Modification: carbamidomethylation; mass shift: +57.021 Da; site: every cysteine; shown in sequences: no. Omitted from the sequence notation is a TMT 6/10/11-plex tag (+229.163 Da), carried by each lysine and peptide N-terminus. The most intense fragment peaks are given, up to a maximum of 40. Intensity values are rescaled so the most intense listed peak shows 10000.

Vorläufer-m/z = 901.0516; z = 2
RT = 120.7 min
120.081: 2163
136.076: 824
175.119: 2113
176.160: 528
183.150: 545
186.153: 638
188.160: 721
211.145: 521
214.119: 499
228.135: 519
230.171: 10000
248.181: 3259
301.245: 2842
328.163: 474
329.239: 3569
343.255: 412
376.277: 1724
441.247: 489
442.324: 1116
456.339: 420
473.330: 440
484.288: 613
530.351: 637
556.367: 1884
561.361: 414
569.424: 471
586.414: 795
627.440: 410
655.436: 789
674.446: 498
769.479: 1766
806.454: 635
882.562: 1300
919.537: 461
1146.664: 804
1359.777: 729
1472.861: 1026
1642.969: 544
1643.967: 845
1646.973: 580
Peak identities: 120.081: imm. F | 175.119: y1 | 214.119: int NV | 228.135: int IN | 230.171: tag ion | 301.245: a1 | 328.163: int NVN | 329.239: b1 | 441.247: int INVN | 442.324: b2 | 484.288: y4-NH3 | 556.367: b3 | 627.440: a4 | 655.436: b4 | 769.479: b5 | 806.454: y7 | 882.562: b6 | 919.537: y8 | 1146.664: y10 | 1359.777: y12 | 1472.861: y13
Suggested sequence: VINVNLIGTFNVIR - high, 99%
Modifications: only the fixed ones
Precursor mass error: +3.4 ppm
Matched intensity: 70%
Source protein: 3-hydroxyacyl-CoA dehydrogenase type-2 (Hsd17b10, O08756)
Protein's organism: Mus musculus
Residues whose order the peaks leave open: G8-I13

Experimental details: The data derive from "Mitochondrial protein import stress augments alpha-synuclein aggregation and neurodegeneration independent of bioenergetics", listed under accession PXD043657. The sample comes from Mus musculus. Sample conditions: material: spinal cord, Triton X-100 insoluble fraction; extract: 0.5% Triton X-100 insoluble fraction. Digested with trypsin. Spectra from Orbitrap Fusion Lumos.